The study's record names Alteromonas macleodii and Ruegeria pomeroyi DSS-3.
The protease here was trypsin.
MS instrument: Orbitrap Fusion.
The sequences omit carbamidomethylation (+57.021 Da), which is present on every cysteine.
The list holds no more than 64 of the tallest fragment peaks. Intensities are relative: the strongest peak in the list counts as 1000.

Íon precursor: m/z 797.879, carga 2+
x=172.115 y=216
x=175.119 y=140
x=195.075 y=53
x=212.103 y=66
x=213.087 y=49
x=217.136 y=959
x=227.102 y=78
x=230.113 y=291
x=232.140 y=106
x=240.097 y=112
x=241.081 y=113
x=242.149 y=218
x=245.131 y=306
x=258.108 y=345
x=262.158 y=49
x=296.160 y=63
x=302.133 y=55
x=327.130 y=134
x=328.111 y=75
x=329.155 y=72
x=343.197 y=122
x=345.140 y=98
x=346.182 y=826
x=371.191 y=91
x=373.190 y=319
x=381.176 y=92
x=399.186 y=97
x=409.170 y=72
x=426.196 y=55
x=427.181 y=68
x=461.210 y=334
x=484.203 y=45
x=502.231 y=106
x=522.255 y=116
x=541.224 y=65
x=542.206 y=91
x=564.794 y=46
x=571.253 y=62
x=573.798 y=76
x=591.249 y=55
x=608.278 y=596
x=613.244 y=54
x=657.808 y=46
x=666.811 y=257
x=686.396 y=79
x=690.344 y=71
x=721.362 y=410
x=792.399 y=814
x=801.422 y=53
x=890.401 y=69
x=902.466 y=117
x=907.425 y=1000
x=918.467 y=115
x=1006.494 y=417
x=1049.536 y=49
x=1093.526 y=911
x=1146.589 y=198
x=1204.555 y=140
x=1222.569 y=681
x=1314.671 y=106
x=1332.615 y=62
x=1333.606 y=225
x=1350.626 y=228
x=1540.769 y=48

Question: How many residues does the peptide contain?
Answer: 14 residues.

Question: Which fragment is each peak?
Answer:
175.119	y1
232.140	y2
346.182	y3
461.210	y4
608.278	y5
721.362	y6
792.399	y7
907.425	y8
1006.494	y9
1093.526	y10
1222.569	y11
1350.626	y12
245.131	b2
373.190	b3
502.231	b4
329.155	y3-NH3
591.249	y5-NH3
890.401	y8-NH3
1204.555	y11-H2O
1332.615	y12-H2O
1333.606	y12-NH3
666.811	y12-H2O 2+
571.253	b5-H2O
217.136	a2
240.097	int. QE-H2O
242.149	int. LQ
258.108	int. QE
302.133	int. SVD
327.130	int. QES-H2O
345.140	int. QES
371.191	int. LQE

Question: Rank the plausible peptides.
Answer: MLQESVDALFDNGR (firm, 99%)
Likely interfering peptide: TQLITPPTPEPAPFTDAAQAVAR (3+), giving b2 230.113, b3 343.197, y7 686.396, y8 801.422, y9 902.466, y10 1049.536, y11 1146.589, y13 1314.671, y15 1540.769